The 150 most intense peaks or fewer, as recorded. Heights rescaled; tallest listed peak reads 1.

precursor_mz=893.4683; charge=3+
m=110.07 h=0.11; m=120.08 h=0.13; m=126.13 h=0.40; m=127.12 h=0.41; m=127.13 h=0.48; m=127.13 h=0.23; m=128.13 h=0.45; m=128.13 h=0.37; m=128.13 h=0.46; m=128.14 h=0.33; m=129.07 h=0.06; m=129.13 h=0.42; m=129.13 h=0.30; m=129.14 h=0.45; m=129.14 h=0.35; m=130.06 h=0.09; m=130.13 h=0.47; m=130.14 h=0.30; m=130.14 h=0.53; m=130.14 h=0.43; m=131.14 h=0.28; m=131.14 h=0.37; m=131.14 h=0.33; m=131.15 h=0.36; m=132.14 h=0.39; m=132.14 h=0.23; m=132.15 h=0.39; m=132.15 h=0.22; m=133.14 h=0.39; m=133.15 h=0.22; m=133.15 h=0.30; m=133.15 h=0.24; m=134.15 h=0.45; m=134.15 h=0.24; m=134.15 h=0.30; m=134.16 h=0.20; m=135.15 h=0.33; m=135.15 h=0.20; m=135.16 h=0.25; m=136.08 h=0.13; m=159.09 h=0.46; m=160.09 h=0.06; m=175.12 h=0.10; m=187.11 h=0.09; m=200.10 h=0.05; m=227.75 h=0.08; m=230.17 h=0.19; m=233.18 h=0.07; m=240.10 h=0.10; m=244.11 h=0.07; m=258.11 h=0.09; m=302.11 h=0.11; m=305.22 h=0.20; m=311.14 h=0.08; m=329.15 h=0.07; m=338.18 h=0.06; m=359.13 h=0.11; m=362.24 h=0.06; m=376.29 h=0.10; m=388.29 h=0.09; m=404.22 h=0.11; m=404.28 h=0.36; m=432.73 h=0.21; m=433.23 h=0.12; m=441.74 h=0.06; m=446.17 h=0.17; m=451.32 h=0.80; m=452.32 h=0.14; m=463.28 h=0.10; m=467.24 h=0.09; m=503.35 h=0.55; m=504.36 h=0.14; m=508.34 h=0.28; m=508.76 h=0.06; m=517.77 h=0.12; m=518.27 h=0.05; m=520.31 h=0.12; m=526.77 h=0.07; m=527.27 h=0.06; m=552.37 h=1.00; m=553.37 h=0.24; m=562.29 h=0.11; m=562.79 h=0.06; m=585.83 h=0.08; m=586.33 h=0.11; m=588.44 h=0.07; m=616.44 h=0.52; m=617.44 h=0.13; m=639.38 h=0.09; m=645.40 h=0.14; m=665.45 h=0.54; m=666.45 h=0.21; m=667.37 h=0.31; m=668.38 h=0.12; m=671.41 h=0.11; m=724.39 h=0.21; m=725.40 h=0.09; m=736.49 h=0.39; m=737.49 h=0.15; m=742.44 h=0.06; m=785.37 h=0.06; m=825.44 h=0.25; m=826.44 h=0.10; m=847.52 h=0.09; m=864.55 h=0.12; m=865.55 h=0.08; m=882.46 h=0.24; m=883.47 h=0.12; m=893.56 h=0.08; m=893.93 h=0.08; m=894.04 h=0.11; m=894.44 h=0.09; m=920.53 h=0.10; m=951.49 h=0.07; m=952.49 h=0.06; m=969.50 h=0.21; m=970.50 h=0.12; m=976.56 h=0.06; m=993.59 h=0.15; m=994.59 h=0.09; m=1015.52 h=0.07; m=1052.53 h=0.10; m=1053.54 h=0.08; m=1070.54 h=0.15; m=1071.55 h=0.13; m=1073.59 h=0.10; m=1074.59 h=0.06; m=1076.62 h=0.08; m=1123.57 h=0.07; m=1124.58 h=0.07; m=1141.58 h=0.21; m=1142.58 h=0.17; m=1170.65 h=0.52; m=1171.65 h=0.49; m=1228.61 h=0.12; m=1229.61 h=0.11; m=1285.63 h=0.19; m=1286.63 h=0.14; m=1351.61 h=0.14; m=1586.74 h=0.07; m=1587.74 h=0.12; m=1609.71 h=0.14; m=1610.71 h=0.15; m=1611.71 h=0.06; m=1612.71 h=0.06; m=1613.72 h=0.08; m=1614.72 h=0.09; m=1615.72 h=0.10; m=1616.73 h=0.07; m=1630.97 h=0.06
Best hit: (tmtpro)-GTGFGTGSTASGWDVEQALTK(tmtpro) - 99%
Modified residues: a TMTpro tag on the N-terminus and a TMTpro tag on K21
Chemical formula: C105[13C]14H186N26[15N]4O39
Theoretical neutral mass: 2677.3845 Da
Precursor mass error: -0.5 ppm
Backbone bonds with an ion: 19 of 20
Organism: Homo sapiens
Precursor neutral mass: 2677.383 Da
Explained peaks: 552.37 y2, 451.32 y1, 665.45 y3, 130.14 reporter ion, 127.13 reporter ion, 130.13 reporter ion, 159.09 immonium W, 128.13 reporter ion, 128.13 reporter ion, 129.14 reporter ion, 134.15 reporter ion, 130.14 reporter ion, 129.13 reporter ion, 127.12 reporter ion, 126.13 reporter ion, 132.14 reporter ion, 133.14 reporter ion, 132.15 reporter ion, 736.49 y4, 131.14 reporter ion, 128.13 reporter ion, 131.15 reporter ion, 129.14 reporter ion, 128.14 reporter ion, 131.14 reporter ion, 135.15 reporter ion, 667.37 b4, 130.14 reporter ion, 134.15 reporter ion, 133.15 reporter ion, 129.13 reporter ion, 131.14 reporter ion, 825.44 b6, 135.16 reporter ion, 553.37 y2+i, 134.15 reporter ion, 882.46 b7, 133.15 reporter ion, 127.13 reporter ion, 132.14 reporter ion, 132.15 reporter ion, 133.15 reporter ion, 724.39 b5, 1141.58 b10, 666.45 y3+i, 969.50 b8, 134.16 reporter ion, 305.22 whole tag, 135.15 reporter ion, 1285.63 b12, 1142.58 b10+i, 446.17 int(SGWD), 737.49 y4+i, 1070.54 b9, 993.59 y6, 1286.63 b12+i, 452.32 y1+i, 1071.55 b9+i, 120.08 immonium F, 520.31 b3, 1228.61 b11, 864.55 y5, 883.47 b7+i, 970.50 b8+i, 668.38 b4+i, 1587.74 b14+i, 1229.61 b11+i, 359.13 int(GWD), 302.11 int(WD), 1052.53 b9-H2O, 826.44 b6+i, 240.10 int(EQ-H2O), 463.28 b2, 639.38 a4, 258.11 int(EQ), 725.40 b5+i, 847.52 y5-NH3, 994.59 y6+i, 1053.54 b9-H2O+i, 865.55 y5+i, 311.14 int(EQA-H2O), 1586.74 b14, 244.11 int(GW), 951.49 b8-H2O, 1123.57 b10-H2O, 1124.58 b10-H2O+i, 329.15 int(EQA), 976.56 y6-NH3, 362.24 b1, 160.09 immonium W+i, 952.49 b8-H2O+i, 200.10 int(QA)

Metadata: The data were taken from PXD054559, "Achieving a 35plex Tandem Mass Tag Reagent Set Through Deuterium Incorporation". The sample derives from Homo sapiens. Recorded for this sample: material: cells. The sample was digested using trypsin. MS2 fragmentation method: HCD.